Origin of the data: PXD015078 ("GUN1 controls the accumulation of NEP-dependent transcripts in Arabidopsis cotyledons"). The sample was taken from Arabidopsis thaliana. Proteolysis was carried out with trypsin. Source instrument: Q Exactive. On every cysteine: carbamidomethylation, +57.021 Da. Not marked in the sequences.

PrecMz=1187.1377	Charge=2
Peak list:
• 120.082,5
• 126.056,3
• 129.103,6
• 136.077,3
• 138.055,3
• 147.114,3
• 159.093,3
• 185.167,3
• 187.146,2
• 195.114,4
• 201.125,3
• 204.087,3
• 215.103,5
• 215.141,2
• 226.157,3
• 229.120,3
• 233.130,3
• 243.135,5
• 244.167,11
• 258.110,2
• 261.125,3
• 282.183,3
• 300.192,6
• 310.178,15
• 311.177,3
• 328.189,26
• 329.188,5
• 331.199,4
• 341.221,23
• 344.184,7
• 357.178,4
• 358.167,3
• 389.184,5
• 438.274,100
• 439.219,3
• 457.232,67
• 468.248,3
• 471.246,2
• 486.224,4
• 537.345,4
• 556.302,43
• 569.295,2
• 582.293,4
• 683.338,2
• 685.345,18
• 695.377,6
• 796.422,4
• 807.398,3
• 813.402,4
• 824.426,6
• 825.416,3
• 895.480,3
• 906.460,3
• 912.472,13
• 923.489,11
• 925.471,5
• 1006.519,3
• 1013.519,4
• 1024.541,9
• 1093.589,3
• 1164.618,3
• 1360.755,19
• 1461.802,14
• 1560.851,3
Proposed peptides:
#1 (+42.01)-ATIEVEQVTPVAAENIEVPPPK (confidence 99%)
Elemental formula: C106H173N25O36
Calculated monoisotopic mass: 2372.2475 Da
Mass error: +5.6 ppm
Backbone bonds with an ion: 14 of 21
Source protein: Cytosolic calcium-binding protein 1 (CCaP1, Q9SXE9)
Precursor neutral mass: 2372.261 Da
Residues whose order the peaks leave open: A1-T2, P10-A12, A13-E17
What each peak is: 129.103 = y1-18, 147.114 = y1, 187.146 = internal TI-28, 195.114 = internal PP, 201.125 = internal VT, 215.103 = b2, 215.141 = internal TI, 226.157 = y2-18, 229.120 = internal EV, 243.135 = internal IE, 244.167 = y2, 258.110 = internal EQ, 300.192 = a3, 310.178 = b3-18, 328.189 = b3, 341.221 = y3, 344.184 = internal TIE, 357.178 = internal VEQ, 438.274 = y4, 439.219 = b4-18, 457.232 = b4, 468.248 = internal PVAAE, 471.246 = internal IEVE, 486.224 = internal EVEQ, 537.345 = y5, 556.302 = b5, 582.293 = internal PVAAEN, 685.345 = b6, 813.402 = b7, 912.472 = b8, 1013.519 = b9, 1093.589 = y10, 1360.755 = y13, 1461.802 = y14